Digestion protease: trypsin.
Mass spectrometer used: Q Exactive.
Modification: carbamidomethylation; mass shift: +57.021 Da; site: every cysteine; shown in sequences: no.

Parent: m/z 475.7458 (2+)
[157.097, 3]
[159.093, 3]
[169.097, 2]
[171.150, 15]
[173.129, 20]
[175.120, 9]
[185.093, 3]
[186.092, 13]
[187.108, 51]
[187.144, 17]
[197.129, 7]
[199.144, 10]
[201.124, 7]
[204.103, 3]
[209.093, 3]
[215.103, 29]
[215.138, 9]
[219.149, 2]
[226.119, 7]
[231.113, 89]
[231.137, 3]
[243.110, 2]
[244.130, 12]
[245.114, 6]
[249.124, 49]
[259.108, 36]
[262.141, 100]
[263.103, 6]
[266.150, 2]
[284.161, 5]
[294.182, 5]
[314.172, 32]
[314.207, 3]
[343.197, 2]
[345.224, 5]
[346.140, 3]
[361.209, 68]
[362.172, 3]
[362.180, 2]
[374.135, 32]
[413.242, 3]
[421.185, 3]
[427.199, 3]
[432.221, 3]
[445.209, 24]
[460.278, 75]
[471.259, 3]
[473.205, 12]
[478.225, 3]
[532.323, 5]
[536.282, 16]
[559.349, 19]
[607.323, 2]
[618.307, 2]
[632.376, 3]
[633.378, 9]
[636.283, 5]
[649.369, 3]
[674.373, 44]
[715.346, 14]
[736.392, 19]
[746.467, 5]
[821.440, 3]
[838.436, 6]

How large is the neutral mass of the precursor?
Applying (m/z − 1.00728) × 2 yields 949.477 Da.

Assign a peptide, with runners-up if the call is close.
EFDVVVDK (high, 99%)

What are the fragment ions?
171.15 int(VV-CO), 187.11 int(DV-CO), 199.14 int(VV), 215.10 int(DV), 244.13 y2-H2O+, 245.11 y2-NH3+, 249.12 a2+, 259.11 b2-H2O+, 262.14 y2+, 263.10 int(FD), 314.17 int(DVV), 343.20 y3-H2O+, 361.21 y3+, 362.17 int(FDV), 374.14 b3-H2O+, 413.24 int(DVVV), 460.28 y4+, 473.21 b4-H2O+, 559.35 y5+, 674.37 y6+, 821.44 y7+

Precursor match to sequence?
Error +1.5 ppm vs. calculated m/z 475.7451.

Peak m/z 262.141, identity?
m/z 262.141 represents y2+, namely the last 2 residues (DK), charge 1+.

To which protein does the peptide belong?
Acetyl-coa carboxylase (ACC, B5YMF5, Thalassiosira pseudonana), residues 1286 to 1293.